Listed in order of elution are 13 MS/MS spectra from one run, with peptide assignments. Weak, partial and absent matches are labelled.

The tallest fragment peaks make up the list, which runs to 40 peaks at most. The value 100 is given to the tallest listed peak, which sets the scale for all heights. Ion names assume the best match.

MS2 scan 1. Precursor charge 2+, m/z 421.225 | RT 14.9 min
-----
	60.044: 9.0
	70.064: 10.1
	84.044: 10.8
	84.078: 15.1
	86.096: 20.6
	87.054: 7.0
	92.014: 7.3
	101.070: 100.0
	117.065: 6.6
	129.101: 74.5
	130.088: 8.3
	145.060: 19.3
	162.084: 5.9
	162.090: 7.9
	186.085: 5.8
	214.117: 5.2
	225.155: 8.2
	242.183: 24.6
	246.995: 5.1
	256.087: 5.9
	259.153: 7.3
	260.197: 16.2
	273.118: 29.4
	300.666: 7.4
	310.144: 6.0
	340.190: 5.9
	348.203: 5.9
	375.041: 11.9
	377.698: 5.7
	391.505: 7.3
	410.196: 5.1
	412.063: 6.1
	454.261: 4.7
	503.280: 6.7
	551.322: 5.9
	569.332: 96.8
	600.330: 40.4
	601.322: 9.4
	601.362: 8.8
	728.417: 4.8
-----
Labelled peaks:
y2 +LK	260.197
y5 +PPD	569.332
b2 +SG	145.060
b3 +Q	273.118
y1-H2O	129.101
y1-NH3	130.088
y4-H2O	454.261
y5-H2O	551.322
y6-H2O++	340.190
a1	60.044
a2	117.065
immonium P	70.064
immonium Q-NH3	84.044
immonium L/I	86.096
immonium Q	101.070
Likeliest peptide: SGQPPDLK (90%)

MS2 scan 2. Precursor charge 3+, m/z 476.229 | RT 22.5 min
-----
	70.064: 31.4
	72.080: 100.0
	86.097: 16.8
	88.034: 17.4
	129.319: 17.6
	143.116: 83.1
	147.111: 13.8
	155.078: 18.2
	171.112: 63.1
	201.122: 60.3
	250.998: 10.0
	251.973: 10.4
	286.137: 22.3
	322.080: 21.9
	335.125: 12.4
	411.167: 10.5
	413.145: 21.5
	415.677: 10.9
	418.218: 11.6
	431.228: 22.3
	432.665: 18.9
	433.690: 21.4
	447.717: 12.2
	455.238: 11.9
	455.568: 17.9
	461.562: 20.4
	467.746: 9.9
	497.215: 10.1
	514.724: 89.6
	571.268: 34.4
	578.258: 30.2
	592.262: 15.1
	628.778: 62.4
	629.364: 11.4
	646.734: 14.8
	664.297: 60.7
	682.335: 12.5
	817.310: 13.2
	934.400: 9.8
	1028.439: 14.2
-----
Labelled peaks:
y1 +K	147.111
y5	578.258
y7++ +DH	415.677
y9 +PT	1028.439
y9++	514.724
y10++ +I	571.268
y11++ +D	628.778
y12++ +A	664.297
b2 +VA	171.112
b3 +D	286.137
a2	143.116
immonium P	70.064
immonium V	72.080
immonium L/I	86.097
Likeliest peptide: VADIPTDHPSC[+57.0215]SK (99%)

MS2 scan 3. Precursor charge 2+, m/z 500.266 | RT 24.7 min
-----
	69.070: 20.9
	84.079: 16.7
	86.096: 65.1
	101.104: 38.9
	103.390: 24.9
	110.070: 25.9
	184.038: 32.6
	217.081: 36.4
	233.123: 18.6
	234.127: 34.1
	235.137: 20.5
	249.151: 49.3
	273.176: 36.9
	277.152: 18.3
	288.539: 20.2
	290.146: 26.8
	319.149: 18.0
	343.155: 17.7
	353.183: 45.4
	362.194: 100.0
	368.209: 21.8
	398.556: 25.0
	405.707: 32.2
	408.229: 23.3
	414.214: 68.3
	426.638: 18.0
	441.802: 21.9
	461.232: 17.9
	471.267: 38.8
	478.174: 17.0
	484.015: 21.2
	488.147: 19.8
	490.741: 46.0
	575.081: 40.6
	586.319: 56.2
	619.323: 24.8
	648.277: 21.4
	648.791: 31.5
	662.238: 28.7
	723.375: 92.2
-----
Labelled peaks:
y5	586.319
y6 +H	723.375
y6++	362.194
b2 +IY	277.152
b3 +H	414.214
y6-H2O++	353.183
immonium L/I	86.096
immonium H	110.070
Likeliest peptide: IYHPNIDK (70%)

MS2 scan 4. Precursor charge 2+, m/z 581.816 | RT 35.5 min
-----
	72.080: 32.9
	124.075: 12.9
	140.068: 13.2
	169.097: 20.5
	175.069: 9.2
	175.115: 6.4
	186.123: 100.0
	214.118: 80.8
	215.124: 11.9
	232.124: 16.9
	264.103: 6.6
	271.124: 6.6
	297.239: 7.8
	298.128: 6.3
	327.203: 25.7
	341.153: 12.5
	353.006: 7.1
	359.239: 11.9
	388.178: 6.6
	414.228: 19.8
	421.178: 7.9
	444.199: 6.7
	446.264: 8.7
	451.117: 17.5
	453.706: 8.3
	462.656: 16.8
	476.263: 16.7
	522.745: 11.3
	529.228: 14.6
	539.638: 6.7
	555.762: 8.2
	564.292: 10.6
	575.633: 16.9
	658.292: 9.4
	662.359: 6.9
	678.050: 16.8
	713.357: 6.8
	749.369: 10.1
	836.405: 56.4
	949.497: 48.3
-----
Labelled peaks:
y3 +AIR	359.239
y4 +S	446.264
y6 +TD	662.359
y7 +S	749.369
y8 +S	836.405
y9 +I	949.497
b2 +NV	214.118
b3 +I	327.203
b4 +S	414.228
a2	186.123
int(SS)	175.069
immonium V	72.080
Likeliest peptide: NVISSTDSAIR (90%)

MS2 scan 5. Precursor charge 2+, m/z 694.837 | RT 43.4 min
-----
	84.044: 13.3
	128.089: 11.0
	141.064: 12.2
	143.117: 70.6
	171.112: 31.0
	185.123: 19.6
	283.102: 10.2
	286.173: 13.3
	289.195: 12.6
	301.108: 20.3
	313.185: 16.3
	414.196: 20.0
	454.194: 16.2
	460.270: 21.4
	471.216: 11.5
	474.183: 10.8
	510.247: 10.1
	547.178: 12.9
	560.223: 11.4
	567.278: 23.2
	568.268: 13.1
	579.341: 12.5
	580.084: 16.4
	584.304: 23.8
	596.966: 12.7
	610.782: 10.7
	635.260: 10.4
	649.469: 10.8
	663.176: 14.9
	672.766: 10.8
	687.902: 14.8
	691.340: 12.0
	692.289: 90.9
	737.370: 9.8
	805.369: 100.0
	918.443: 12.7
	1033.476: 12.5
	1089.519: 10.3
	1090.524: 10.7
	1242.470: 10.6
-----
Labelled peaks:
y6	635.260
y7 +G	692.289
y8 +L	805.369
y9 +I	918.443
y11 +GN	1089.519
b2 +GI	171.112
b5 +EGN	471.216
b6 +I	584.304
y4-NH3	474.183
y5-H2O	560.223
b5-NH3	454.194
b6-NH3	567.278
b8-NH3	737.370
a2	143.117
int(IEGN)	414.196
immonium E-H2O	84.044
y11 M+1	1090.524
Likeliest peptide: GIEGNILGGSDNDK (90%)

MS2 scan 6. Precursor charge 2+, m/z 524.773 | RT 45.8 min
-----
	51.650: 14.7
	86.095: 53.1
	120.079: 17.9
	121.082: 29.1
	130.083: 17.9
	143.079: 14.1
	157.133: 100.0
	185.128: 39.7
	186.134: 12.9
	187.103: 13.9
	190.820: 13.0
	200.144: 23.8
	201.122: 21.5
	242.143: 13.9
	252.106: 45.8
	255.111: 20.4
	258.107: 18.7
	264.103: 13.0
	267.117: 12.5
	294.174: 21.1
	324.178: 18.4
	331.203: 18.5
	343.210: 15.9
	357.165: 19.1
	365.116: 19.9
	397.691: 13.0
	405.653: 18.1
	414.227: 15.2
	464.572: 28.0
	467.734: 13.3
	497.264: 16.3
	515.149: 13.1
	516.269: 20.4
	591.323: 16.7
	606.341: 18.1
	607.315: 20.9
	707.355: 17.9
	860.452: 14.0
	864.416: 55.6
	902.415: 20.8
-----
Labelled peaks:
y5	607.315
y8 +AGE	864.416
b2 +AI	185.128
a2	157.133
parent-NH3++	516.269
int(AGE)	258.107
immonium L/I	86.095
immonium F	120.079
Likeliest peptide: AIAGEVFDAR (60%)

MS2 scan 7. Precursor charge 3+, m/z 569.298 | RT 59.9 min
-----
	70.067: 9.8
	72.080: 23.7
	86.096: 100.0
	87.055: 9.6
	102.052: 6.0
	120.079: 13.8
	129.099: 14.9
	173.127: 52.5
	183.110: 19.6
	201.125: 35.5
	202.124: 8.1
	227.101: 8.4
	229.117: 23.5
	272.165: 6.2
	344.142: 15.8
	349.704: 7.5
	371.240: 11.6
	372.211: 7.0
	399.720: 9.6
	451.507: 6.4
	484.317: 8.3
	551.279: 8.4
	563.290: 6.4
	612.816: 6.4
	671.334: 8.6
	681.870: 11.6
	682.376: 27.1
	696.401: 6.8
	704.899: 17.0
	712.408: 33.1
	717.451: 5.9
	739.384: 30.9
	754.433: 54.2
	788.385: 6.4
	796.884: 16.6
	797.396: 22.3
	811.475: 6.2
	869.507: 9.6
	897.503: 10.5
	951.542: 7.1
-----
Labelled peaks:
y6	717.451
y8 +SF	951.542
y12++	681.870
y13++ +D	739.384
y14++ +D	796.884
b2 +LD	229.117
b3 +D	344.142
y14-NH3++	788.385
a2	201.125
parent-H2O+++	563.290
int(PE)	227.101
immonium P	70.067
immonium L/I	86.096
immonium N	87.055
immonium F	120.079
Likeliest peptide: LDDPENASFLESIKK (90%)

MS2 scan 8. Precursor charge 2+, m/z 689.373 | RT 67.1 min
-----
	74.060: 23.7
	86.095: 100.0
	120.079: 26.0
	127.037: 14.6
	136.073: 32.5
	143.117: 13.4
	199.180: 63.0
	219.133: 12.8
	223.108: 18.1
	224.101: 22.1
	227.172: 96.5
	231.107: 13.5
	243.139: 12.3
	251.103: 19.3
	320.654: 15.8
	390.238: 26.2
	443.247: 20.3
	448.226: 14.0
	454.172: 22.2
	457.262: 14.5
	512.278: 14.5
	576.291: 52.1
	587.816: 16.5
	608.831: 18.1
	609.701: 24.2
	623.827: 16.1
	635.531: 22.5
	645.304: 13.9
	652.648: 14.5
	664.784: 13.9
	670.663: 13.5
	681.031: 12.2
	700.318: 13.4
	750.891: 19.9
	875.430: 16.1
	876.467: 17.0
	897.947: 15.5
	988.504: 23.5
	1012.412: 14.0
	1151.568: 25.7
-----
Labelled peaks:
y4	512.278
y7 +DTF	875.430
y8 +L	988.504
y9 +Y	1151.568
y9++	576.291
b2 +LL	227.172
b3 +Y	390.238
y10-H2O++	623.827
a2	199.180
immonium T	74.060
immonium L/I	86.095
immonium F	120.079
immonium Y	136.073
Likeliest peptide: LLYLDTFHEVK (90%)

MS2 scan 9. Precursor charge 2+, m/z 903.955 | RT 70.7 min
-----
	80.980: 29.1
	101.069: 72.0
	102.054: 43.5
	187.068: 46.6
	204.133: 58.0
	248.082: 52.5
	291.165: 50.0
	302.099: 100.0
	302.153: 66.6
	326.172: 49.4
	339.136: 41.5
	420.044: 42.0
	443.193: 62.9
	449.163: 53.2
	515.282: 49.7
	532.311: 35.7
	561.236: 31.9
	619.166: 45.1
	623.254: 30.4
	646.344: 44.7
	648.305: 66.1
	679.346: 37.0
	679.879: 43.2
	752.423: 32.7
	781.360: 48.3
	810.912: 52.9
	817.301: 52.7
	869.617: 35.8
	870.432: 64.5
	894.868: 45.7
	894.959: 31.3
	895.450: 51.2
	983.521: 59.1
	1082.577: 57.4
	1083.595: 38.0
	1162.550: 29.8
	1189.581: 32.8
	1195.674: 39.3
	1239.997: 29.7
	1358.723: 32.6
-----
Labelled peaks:
y2 +GK	204.133
y3 +S	291.165
y5 +QL	532.311
y6 +N	646.344
y8 +SH	870.432
y9 +L	983.521
y10 +V	1082.577
y11 +L	1195.674
y12 +Y	1358.723
y12++	679.879
y14++ +DF	810.912
b2 +GE	187.068
b3 +D	302.099
b4 +F	449.163
y5-NH3	515.282
parent-H2O++	894.959
parent-NH3++	895.450
int(SHN)	339.136
immonium Q	101.069
immonium E	102.054
Likeliest peptide: GEDFYLVLSHNQLSGK (99%)

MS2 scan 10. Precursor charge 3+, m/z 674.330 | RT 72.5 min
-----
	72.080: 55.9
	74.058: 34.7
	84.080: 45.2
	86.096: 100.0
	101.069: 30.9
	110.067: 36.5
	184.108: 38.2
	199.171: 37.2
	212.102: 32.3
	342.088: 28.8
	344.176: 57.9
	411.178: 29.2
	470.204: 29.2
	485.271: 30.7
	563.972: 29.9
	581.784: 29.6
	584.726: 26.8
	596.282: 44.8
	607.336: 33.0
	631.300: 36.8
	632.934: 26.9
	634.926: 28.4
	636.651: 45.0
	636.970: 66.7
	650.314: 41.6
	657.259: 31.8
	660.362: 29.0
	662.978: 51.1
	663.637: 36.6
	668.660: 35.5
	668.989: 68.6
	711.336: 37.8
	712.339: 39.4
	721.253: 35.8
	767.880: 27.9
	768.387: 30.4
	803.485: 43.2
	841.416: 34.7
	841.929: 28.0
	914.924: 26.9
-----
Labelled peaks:
y6++	411.178
y10++	596.282
y12++ +TE	711.336
y13++ +L	767.880
y14++ +F	841.416
b2 +NP	212.102
b4-NH3	470.204
b16-H2O++	914.924
a2	184.108
parent-NH3+++	668.660
immonium V	72.080
immonium T	74.058
immonium K-NH3	84.080
immonium L/I	86.096
immonium Q	101.069
parent-NH3+++ M+1	668.989
y13++ M+1	768.387
Likeliest peptide: NPQFLTEVLSAC[+57.0215]NKEDR (90%)

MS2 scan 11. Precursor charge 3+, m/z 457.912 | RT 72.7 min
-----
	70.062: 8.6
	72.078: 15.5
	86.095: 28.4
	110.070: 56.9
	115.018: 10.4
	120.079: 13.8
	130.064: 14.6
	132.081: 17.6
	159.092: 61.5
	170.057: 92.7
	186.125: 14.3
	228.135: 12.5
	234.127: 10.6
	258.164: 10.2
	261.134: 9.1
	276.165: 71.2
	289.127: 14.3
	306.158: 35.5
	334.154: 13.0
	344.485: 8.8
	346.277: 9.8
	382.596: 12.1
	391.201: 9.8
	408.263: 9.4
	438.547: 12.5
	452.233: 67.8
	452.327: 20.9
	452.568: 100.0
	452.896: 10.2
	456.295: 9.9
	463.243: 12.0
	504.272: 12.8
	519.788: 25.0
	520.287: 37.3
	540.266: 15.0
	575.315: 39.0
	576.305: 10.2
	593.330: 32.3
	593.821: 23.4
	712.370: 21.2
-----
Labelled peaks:
y2 +TR	276.165
y3 +D	391.201
y4 +I	504.272
y5 +A	575.315
y6 +H	712.370
y8++ +NV	463.243
y9++ +L	519.788
y10++ +F	593.330
b2 +WF	334.154
b9-NH3++	540.266
a2	306.158
parent-NH3+++	452.233
int(LN)	228.135
immonium V	72.078
immonium L/I	86.095
immonium H	110.070
immonium F	120.079
immonium W	159.092
parent-NH3+++ M+1	452.568
Likeliest peptide: WFLNVHAIDTR (99%)

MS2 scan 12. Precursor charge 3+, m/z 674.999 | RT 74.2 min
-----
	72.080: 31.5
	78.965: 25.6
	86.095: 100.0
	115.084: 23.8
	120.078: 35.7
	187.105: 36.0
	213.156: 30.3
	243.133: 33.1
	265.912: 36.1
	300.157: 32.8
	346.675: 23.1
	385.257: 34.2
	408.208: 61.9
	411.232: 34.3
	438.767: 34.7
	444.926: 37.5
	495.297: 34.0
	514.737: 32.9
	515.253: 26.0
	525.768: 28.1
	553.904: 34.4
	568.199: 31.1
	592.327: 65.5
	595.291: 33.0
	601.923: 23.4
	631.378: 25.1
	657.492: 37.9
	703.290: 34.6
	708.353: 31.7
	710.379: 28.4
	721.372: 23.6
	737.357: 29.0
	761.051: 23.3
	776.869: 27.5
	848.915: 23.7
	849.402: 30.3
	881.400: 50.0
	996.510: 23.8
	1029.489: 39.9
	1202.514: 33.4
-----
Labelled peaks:
y4	408.208
y6 +IA	592.327
y7 +E	721.372
y8 +C[+57.0215]	881.400
y9++ +F	514.737
b7++	411.232
immonium L/I	86.095
immonium F	120.078
Likeliest peptide: LQHDTLISSFC[+57.0215]EIASSSK (90%)

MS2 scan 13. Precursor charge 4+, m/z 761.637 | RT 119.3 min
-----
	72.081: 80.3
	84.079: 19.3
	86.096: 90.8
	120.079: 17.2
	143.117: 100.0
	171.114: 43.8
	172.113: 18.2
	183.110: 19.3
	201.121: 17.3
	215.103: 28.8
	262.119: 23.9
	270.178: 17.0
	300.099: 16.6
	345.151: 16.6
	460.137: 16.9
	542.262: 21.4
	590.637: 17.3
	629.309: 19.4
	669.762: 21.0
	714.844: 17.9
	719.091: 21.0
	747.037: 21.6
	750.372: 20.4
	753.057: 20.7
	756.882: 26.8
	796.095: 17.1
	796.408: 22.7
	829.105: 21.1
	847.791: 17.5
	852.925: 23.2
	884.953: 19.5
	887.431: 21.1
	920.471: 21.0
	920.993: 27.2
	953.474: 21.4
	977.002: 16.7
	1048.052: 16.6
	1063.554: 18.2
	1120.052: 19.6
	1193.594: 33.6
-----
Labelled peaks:
y6	750.372
y15++	884.953
y16++ +A	920.471
y17++ +L	977.002
y20++ +NGD	1120.052
y20+++	747.037
y21++ +F	1193.594
b2 +AV	171.114
b3 +V	270.178
a2	143.117
int(VD)	215.103
int(FN)	262.119
immonium V	72.081
immonium L/I	86.096
immonium F	120.079
Likeliest peptide: AVVDSSVFNGDLASAVNHIFHLPETFEK (90%)

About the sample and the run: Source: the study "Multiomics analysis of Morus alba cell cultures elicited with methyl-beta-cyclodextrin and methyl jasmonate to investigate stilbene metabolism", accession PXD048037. The sample is from Morus alba. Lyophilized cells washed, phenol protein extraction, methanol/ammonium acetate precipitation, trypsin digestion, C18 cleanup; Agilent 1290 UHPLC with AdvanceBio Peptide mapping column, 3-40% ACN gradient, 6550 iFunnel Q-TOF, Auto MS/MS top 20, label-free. Enzymatic digestion was performed using trypsin. Mass spectrometer: 6550 iFunnel Q-TOF LC/MS. Fragmentation method: CID.